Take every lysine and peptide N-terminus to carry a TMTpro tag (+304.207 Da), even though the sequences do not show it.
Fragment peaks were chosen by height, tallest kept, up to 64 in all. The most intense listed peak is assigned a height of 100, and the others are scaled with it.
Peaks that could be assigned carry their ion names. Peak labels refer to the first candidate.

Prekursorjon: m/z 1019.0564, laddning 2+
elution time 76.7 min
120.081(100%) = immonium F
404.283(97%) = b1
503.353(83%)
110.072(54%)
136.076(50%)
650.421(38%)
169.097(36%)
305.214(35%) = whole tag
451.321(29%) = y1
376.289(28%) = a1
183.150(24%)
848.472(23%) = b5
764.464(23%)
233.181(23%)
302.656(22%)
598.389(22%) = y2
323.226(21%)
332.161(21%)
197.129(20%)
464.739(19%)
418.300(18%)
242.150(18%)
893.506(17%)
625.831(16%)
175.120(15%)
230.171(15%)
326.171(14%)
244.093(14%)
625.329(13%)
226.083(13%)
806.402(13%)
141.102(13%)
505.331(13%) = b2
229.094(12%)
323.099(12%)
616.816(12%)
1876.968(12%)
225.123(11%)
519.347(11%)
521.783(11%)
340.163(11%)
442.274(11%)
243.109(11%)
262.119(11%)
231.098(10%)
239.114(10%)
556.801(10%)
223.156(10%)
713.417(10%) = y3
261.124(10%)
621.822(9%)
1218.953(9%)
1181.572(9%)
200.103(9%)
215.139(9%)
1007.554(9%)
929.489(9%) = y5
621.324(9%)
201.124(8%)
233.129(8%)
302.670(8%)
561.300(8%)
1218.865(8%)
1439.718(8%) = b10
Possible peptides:
1. VTVEDLFSEDFK, probability 99%
Calculated monoisotopic mass: 2036.0963 Da
Error: +0.9 ppm
Cleavages seen: 7 of 11
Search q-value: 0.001
Protein: A-type potassium channel modulatory protein DPP6 (Dpp6, Q9Z218)
Location: 70-81
Species: Mus musculus

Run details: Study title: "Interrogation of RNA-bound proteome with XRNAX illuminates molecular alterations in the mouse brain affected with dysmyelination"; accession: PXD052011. Species sampled: Mus musculus. Experimental condition: material: whole brain. Proteins were proteolysed with trypsin. Spectra were recorded on Q Exactive HF-X using HCD fragmentation.